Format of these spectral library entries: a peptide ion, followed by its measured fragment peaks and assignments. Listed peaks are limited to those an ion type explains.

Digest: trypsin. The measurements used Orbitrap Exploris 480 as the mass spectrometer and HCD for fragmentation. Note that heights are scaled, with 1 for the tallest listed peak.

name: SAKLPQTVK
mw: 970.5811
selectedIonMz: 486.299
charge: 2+
mz: [129.103,130.087,131.083,147.114,159.078,200.141,226.120,242.188,246.183,269.163,286.676,287.173,309.158,313.189,313.226,327.168,329.220,339.205,347.231,354.708,363.712,372.262,382.247,398.752,400.258,407.266,426.238,440.253,442.786,458.264,475.292,477.295,554.334,572.344,625.370,667.421,685.429,708.412,726.418,813.525]
relInt: [1.00,0.09,0.25,0.17,0.10,0.07,0.06,0.02,0.04,0.02,0.02,0.07,0.04,0.02,0.01,0.08,0.01,0.01,0.09,0.02,0.01,0.02,0.10,0.03,0.22,0.11,0.08,0.02,0.02,0.02,0.02,0.01,0.06,0.85,0.03,0.06,0.34,0.04,0.03,0.14]
ion: ["y1-H2O","y1-NH3","a2","y1","b2","AK internal","PQ internal","KL internal","y2","b3-H2O","y5^2","b3","PQT-H2O internal","b6^2","AKL internal","PQT internal","y3-H2O","LPQ internal","y3","b7-H2O^2","b7^2","a4","b4-H2O","y7-NH3^2","b4","y7^2","PQTV internal","LPQT internal","y8^2","y4-NH3","y4","p-H2O^2","y5-H2O","y5","b6","y6-H2O","y6","b7-H2O","b7","y7"]
Assignment confidence: confident, 99%

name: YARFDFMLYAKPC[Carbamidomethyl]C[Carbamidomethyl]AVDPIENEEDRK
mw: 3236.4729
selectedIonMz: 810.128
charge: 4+
mz: [120.082,129.103,133.044,136.077,147.114,183.151,200.141,211.145,213.089,215.104,230.097,235.110,258.092,303.216,340.190,391.212,395.692,418.124,418.245,451.209,460.213,466.214,489.162,516.755,522.758,547.286,565.281,588.230,622.797,653.308,676.330,703.259,773.345,790.374,800.377,901.406,902.395,912.414,916.405,919.417,931.419,947.936,980.459,997.469,997.971,1015.476,1032.501,1044.504,1054.981,1055.481,1111.545,1112.535,1129.554,1160.047,1207.565,1227.564,1244.585,1250.614,1251.612,1278.606,1406.704]
relInt: [0.05,0.43,0.04,0.39,0.03,0.28,0.10,0.10,0.04,0.05,0.05,0.04,0.13,0.19,0.07,0.03,0.05,0.14,0.07,0.06,0.09,0.06,0.18,0.04,0.09,0.14,0.49,0.14,0.09,0.14,0.14,0.44,0.07,0.46,0.22,0.16,0.35,0.07,0.15,0.82,0.45,0.13,0.04,0.09,0.15,0.03,0.18,0.48,0.62,1.00,0.05,0.08,0.57,0.04,0.23,0.06,0.18,0.06,0.06,0.38,0.37]
ion: ["immonium F","y1-H2O","immonium C(cam)","immonium Y","y1","PI-CO internal","AK internal","PI internal","DP internal","VD internal","PC[Carbamidomethyl]-CO internal","b2","PC[Carbamidomethyl] internal","y2","PIE internal","b3","y6^2","PC[Carbamidomethyl]C[Carbamidomethyl] internal","y3","y7-H2O^2","y7^2","b7^2","PC[Carbamidomethyl]C[Carbamidomethyl]A internal","y8^2","b8^2","y4","y9^2","PC[Carbamidomethyl]C[Carbamidomethyl]AV internal","y10^2","b5","y5","PC[Carbamidomethyl]C[Carbamidomethyl]AVD internal","y6-NH3","y6","b6","y7-H2O","y7-NH3","b14^2","y15^2","y7","b7","b15^2","y16^2","b16^2","b16^2+i","y8-NH3","y8","b8","b17^2","b17^2+i","y9-H2O","y9-NH3","y9","b19^2","b9","y10-NH3","y10","a10","a10+i","b10","b11"]
Assignment confidence: confident, 99%

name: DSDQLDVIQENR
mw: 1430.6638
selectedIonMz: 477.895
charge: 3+
mz: [158.094,175.073,175.120,185.057,187.109,203.068,214.156,215.104,229.119,230.115,240.099,242.151,244.094,258.111,264.632,272.137,273.637,289.164,300.085,318.095,328.189,330.179,331.127,357.179,400.196,401.179,418.207,428.144,444.213,446.154,456.248,472.207,528.256,529.239,541.229,542.212,546.267,559.240,642.326,656.257,657.242,659.352,674.268,755.327,758.421,773.337,856.424,873.448,986.533]
relInt: [0.03,0.14,0.14,0.06,0.03,0.12,0.02,0.03,0.04,0.01,0.02,0.05,0.17,0.02,0.09,0.07,0.02,0.26,0.09,0.07,0.02,0.03,0.06,0.07,0.04,0.04,0.30,0.06,0.02,0.18,0.01,0.06,0.13,0.24,0.04,0.04,1.00,0.13,0.02,0.05,0.04,0.36,0.14,0.03,0.09,0.06,0.01,0.09,0.03]
ion: ["y1-NH3","a2","y1","b2-H2O","DV-CO internal","b2","QL-CO internal","DV internal","LD internal","QE-CO internal","QE-H2O internal","QL internal","DQ internal","QE internal","y4-H2O^2","y2-NH3","y4^2","y2","b3-H2O","b3","LDV internal","y5^2","SDQ internal","DQL internal","y3-H2O","y3-NH3","y3","b4-H2O","SDQL internal","b4","QLDV internal","DQLD internal","y4-H2O","y4-NH3","b5-H2O","b5-NH3","y4","b5","y5-NH3","b6-H2O","b6-NH3","y5","b6","b7-H2O","y6","b7","y7-NH3","y7","y8"]
Assignment confidence: confident, 99%

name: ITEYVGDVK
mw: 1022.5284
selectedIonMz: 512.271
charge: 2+
mz: [129.103,130.087,136.077,147.114,187.145,197.130,203.104,213.089,215.140,228.172,231.099,235.146,246.183,263.142,265.120,272.126,293.115,326.172,343.201,361.212,371.197,394.163,400.221,418.232,435.190,446.728,493.235,517.302,680.366,791.400,809.409,892.447,910.458]
relInt: [0.47,0.20,0.54,0.56,0.91,0.45,0.20,0.08,0.36,0.08,0.31,0.11,0.82,0.12,0.15,0.26,0.26,0.16,0.11,0.09,0.06,0.28,0.04,0.67,0.29,0.04,0.08,0.56,0.68,0.19,0.92,0.06,1.00]
ion: ["y1-H2O","y1-NH3","immonium Y","y1","a2","b2-H2O","TE-CO internal","TE-H2O internal","b2","y2-H2O","TE internal","YV-CO internal","y2","YV internal","EY-CO internal","VGD internal","EY internal","b3-H2O","y3-H2O","y3","VGDV internal","TEY internal","y4-H2O","y4","YVGD internal","y8-H2O^2","TEYV internal","y5","y6","y7-H2O","y7","y8-H2O","y8"]
Assignment confidence: confident, 99%

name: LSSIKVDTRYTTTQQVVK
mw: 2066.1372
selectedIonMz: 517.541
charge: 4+
mz: [129.103,130.087,147.078,147.114,173.130,175.072,183.114,201.125,228.136,228.172,230.115,242.188,246.183,270.146,288.157,343.200,345.252,383.231,455.302,456.282,473.310,556.312,584.345,594.008,594.339,601.372,623.018,632.854,652.029,654.357,662.869,674.371,674.872,683.379,702.419,711.378,711.879,720.384,724.895,733.900,743.438,760.915,761.410,769.917,797.933,803.470,825.454,833.965,890.507,891.008,1067.582]
relInt: [1.00,0.22,0.07,0.47,0.64,0.09,0.05,0.22,0.04,0.05,0.03,0.07,0.33,0.17,0.04,0.07,0.10,0.03,0.04,0.07,0.09,0.17,0.07,0.04,0.05,0.08,0.11,0.05,0.50,0.07,0.70,0.05,0.05,0.05,0.07,0.08,0.10,0.23,0.07,0.05,0.04,0.05,0.06,0.52,0.05,0.04,0.06,0.48,0.06,0.08,0.05]
ion: ["y1-H2O","y1-NH3","SS-CO internal","y1","y3^2","SS internal","b2-H2O","b2","QV internal","y2-H2O","TQ internal","IK internal","y2","b3-H2O","b3","y6-NH3^2","y3","b4-H2O","y4-H2O","y4-NH3","y4","y14^3","y5-NH3","y15^3","y15^3+i","y5","y16^3","b11^2","y17^3","y11-NH3^2","y11^2","b12-H2O^2","b12-H2O^2+i","b12^2","y6","y12-H2O^2","y12-H2O^2+i","y12^2","b13-H2O^2","b13^2","b7","y13-H2O^2","y13-NH3^2","y13^2","b14^2","y7","y14-NH3^2","y14^2","y15^2","y15^2+i","y9"]
Assignment confidence: confident, 99%